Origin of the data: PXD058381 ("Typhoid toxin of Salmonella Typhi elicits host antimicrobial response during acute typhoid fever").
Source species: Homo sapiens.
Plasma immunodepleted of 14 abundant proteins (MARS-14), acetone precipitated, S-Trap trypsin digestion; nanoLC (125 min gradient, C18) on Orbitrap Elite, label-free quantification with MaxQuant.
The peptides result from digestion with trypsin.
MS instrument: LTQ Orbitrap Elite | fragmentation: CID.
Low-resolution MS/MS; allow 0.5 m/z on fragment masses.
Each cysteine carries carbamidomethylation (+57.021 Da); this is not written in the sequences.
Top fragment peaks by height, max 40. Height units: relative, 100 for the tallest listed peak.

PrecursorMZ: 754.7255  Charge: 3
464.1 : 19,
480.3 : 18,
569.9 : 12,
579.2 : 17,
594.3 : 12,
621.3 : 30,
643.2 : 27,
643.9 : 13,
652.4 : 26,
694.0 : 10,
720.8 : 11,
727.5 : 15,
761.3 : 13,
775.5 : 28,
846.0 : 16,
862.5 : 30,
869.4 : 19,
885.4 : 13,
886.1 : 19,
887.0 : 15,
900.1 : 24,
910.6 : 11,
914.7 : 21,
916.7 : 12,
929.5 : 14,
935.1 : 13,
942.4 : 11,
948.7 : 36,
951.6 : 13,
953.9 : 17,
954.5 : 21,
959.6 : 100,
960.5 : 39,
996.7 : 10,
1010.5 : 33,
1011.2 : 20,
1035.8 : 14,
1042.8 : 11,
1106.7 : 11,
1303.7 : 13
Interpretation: ELISERWKNFPSPVDAAFR
Probability: 0.99
Precursor error: -2.0 ppm | Share of listed intensity explained: 54% | Bond coverage: 10 of 18 | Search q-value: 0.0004 | Protein match: Hemopexin (HPX, P02790) | Neutral mass: 2261.155 Da | Order not shown by the fragments: E1-L2, R6-K8, P13-D15, A16-R19
Peak annotations:
y4	464.1
y9++	480.3
b9-H2O++	569.9
y5 or b9++	579.2
b10++	652.4
y7	775.5
y14++	846.0
y8	862.5
b15++	900.1
y15++	910.6
y16++	953.9
y9	959.6
y9 13C	960.5
y17++	1010.5
b18-H2O++	1035.8
b8	1042.8
y10	1106.7
b10	1303.7